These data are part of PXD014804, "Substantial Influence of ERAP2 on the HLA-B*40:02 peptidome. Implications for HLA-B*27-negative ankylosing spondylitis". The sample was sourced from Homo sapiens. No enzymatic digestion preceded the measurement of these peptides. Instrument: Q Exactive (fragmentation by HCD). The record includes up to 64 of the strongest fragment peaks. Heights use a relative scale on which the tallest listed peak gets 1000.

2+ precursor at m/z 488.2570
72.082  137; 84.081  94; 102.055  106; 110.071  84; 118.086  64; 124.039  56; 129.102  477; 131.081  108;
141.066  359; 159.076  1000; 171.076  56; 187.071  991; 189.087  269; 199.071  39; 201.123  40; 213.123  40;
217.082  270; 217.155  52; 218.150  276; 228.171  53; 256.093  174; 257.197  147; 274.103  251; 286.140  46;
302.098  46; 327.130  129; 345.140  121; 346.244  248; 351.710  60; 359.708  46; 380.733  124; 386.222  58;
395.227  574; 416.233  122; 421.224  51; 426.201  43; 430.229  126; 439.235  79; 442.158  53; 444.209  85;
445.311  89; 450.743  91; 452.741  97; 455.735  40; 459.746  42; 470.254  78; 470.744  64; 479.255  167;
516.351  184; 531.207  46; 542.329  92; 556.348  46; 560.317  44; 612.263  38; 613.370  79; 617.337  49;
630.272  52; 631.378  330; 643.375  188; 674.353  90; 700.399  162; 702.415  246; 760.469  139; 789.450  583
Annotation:
ion	m/z
y2	218.15
y3	346.24
y4	445.31
y5	516.35
y6	631.38
y7	702.42
y7^2	351.71
y8	789.45
y8^2	395.23
y9^2	459.75
b2	187.07
b3	274.10
b4	345.14
b6	531.21
b7	630.27
y2-17	201.12
y6-18	613.37
y8-18^2	386.22
y9-18^2	450.74
b3-18	256.09
b4-18	327.13
b5-18	442.16
b7-18	612.26
a2	159.08
prec-18^2	479.26
internal-ES-28	189.09
internal-ES-18	199.07
internal-ES	217.08
internal-VK	228.17
internal-KK	257.20
internal-DAV	286.14
Imm-V	72.08
Imm-K-17	84.08
Imm-E	102.06
Sequence: GESADAVKKA
Probability correct: 99%
Could also be: none close
Elemental formula: C40H70N12O16 | Calculated monoisotopic mass: 974.5033 Da | Mass error: -3.9 ppm | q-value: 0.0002 | Protein match: RNA-binding protein FXR1 (FXR1, P51114) | Protein positions: 266-275 | Order taken from the database: K9-A10